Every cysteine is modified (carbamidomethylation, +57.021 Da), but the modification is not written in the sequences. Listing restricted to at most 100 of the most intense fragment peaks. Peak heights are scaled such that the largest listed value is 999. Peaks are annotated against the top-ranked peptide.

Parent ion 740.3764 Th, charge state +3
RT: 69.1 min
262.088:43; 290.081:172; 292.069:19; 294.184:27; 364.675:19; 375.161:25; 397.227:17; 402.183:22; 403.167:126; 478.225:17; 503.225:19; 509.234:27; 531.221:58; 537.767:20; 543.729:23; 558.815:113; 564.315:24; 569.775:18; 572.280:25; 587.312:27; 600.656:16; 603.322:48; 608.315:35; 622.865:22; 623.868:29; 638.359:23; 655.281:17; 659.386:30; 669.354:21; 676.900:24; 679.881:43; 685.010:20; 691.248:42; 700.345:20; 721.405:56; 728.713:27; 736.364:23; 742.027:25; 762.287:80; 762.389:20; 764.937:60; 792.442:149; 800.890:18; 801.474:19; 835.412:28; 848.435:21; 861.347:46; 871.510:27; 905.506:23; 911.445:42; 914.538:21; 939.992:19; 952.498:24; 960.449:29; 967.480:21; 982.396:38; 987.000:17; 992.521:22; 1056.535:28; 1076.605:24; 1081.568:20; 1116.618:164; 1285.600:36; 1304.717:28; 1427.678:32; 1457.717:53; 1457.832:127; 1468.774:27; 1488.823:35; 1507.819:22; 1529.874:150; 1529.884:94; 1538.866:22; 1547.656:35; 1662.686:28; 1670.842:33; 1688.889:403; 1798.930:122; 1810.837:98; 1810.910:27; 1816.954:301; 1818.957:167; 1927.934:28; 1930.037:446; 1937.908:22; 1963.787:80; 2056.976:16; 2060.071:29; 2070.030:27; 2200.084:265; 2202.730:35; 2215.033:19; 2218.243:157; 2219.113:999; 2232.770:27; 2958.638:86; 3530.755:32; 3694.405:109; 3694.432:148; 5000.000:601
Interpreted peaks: 294.184 y2 | 608.315 y4 | 721.405 y5 | 792.442 y6 | 1116.618 y9 | 558.815 y9(2+) | 622.865 y10(2+) | 679.881 y11(2+) | 1457.832 y12 | 764.937 y13(2+) | 1688.889 y14 | 1816.954 y15 | 1930.037 y16 | 290.081 b2 | 403.167 b3 | 531.221 b4 | 691.248 b5 | 762.287 b6 | 861.347 b7 | 1427.678 b12 | 543.729 b9-17(2+) | 262.088 a2 | 503.225 a4 | 2219.113 p | 402.183 int(LQC)
Assignment: CELQCAVNKPNIALQWFK
Confidence in the match: 99%
Chemical formula: C99H155N27O27S2 | Monoisotopic mass: 2218.1027 Da | Mass error: +2.1 ppm | Bonds covered: 12 of 17 | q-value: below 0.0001 | Observed mass: 2218.107 Da | Order taken from the database: C1-E2, P10-I12, Q15-W16, F17-K18

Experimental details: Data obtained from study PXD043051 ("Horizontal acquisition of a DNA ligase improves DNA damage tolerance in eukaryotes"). This one is from Adineta vaga. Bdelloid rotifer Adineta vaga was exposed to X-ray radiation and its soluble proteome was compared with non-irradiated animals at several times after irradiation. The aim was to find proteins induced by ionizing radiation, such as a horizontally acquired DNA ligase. Cleavage enzyme: trypsin. Analysis was carried out on timsTOF Pro.